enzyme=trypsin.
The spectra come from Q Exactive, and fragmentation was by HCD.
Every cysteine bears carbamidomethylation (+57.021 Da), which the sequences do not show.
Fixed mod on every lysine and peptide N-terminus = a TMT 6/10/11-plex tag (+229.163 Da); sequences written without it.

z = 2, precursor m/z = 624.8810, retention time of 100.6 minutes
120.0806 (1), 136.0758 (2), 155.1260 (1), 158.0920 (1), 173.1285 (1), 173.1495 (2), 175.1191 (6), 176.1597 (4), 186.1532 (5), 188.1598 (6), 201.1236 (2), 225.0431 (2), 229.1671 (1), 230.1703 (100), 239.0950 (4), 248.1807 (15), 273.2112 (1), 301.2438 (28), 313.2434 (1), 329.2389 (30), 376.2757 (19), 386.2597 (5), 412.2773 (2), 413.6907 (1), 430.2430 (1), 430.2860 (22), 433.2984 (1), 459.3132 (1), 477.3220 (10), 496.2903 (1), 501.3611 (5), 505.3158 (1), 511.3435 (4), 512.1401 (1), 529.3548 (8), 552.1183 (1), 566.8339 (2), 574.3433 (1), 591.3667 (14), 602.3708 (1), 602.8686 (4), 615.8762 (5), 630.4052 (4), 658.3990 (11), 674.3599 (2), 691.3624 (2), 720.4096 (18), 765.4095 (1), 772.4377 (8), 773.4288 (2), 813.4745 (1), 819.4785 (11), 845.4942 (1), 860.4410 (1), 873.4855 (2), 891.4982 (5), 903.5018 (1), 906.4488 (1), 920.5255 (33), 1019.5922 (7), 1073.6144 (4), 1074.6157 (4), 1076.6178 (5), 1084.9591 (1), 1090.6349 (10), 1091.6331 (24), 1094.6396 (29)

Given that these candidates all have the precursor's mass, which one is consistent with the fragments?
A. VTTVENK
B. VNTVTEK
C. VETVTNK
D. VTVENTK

The answer is VTVENTK, option D.

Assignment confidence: high
Ions assigned: TV-28 internal (173.1285) | TV internal (201.1236) | tag ion (230.1703) | a1 (301.2438) | b1 (329.2389) | y1 (376.2757) | b2-18 (412.2773) | b2 (430.2860) | y2-18 (459.3132) | y2 (477.3220) | a3 (501.3611) | b3-18 (511.3435) | b3 (529.3548) | y3-17 (574.3433) | y3 (591.3667) | precursor-18^2+ (615.8762) | a4 (630.4052) | b4 (658.3990) | y4 (720.4096) | b5 (772.4377) | y5 (819.4785) | a6 (845.4942) | b6 (873.4855) | y6-17 (903.5018) | y6 (920.5255)